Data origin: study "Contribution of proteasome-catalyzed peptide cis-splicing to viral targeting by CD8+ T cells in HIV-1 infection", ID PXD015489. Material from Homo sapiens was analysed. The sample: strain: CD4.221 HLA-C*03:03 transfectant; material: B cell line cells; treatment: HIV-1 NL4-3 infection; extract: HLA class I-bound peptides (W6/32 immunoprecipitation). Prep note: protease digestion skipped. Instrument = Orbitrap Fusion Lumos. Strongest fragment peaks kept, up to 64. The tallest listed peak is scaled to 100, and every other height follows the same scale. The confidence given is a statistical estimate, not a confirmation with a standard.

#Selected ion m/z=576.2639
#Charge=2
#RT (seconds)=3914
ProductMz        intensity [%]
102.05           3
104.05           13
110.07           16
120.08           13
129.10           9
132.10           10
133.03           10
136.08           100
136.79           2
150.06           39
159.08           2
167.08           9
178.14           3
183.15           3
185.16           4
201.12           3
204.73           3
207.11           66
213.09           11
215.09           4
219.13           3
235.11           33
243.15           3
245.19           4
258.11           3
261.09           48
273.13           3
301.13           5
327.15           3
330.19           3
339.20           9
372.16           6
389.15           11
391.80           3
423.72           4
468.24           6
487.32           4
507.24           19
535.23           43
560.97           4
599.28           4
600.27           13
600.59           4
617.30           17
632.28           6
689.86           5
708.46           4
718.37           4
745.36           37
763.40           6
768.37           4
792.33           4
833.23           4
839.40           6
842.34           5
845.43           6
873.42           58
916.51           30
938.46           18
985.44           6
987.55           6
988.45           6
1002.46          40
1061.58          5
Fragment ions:
- y1, 150.06
- y5, 617.30
- y8, 988.45
- b2, 235.11
- b4, 535.23
- b5, 632.28
- b6, 745.36
- b7, 873.42
- b8, 1002.46
- y2-H2O, 261.09
- y3-H2O, 389.15
- y5-H2O, 599.28
- y5-NH3, 600.27
- b8-NH3, 985.44
- a2, 207.11
- a4, 507.24
- a7, 845.43
- internal QE, 258.11
- internal YH-CO, 273.13
- internal YH, 301.13
- internal PLQ, 339.20
- internal AYH, 372.16
- internal PLQE, 468.24
- immonium E, 102.05
- immonium M, 104.05
- immonium H, 110.07
- immonium Y, 136.08
Possible sequences: {"YAYHPLQEM": "firm"}
Modified residues: none | Formula: C53H74N12O15S | Error: +1.3 ppm | Share of listed intensity explained: 74% | Cleavages seen: 7 of 8 | Protein's organism: Homo sapiens | Observed mass: 1150.513 Da | Order taken from the database: Y3-H4